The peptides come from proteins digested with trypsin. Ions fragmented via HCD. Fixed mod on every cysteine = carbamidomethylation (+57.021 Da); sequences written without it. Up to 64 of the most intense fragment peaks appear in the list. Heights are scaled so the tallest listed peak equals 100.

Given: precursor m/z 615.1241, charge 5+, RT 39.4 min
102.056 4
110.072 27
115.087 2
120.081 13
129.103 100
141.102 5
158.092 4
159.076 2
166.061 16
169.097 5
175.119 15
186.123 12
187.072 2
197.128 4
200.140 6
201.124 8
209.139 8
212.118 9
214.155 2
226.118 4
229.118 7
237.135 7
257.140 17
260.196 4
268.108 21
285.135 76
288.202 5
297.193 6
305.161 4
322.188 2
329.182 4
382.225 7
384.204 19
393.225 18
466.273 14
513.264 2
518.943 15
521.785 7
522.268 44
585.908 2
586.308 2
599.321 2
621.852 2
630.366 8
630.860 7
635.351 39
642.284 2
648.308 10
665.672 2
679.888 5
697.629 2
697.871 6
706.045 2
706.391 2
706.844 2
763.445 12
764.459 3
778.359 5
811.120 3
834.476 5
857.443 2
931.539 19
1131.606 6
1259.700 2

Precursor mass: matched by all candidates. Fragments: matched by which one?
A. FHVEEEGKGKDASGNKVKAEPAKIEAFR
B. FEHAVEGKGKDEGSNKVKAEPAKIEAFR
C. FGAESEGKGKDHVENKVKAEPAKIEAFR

Candidate A. b and y ions matched: 18 for A, 15 for B and 14 for C.

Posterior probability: 99%
Marked peaks: y1 = 175.12; y2 = 322.19; y3 = 393.23; y4 = 522.27; y5 = 635.35; y6 = 763.45; y6++ = 382.23; y7 = 834.48; y8 = 931.54; y8++ = 466.27; y10 = 1131.61; y11 = 1259.70; y11++ = 630.37; y12++ = 679.89; y20+++ = 706.05; b2 = 285.14; b3 = 384.20; b5 = 642.28; y1-NH3 = 158.09; y2-NH3 = 305.16; y9-H2O++ = 521.79; y11-NH3++ = 621.85; a2 = 257.14; internal PA-CO = 141.10; internal AS = 159.08; internal PA = 169.10; internal GK = 186.12; internal EG = 187.07; internal KA = 200.14; internal VE-CO = 201.12; internal HV-CO = 209.14; internal VE = 229.12; internal HV = 237.14; internal PAK = 297.19; internal KAE = 329.18; E immonium = 102.06; H immonium = 110.07; F immonium = 120.08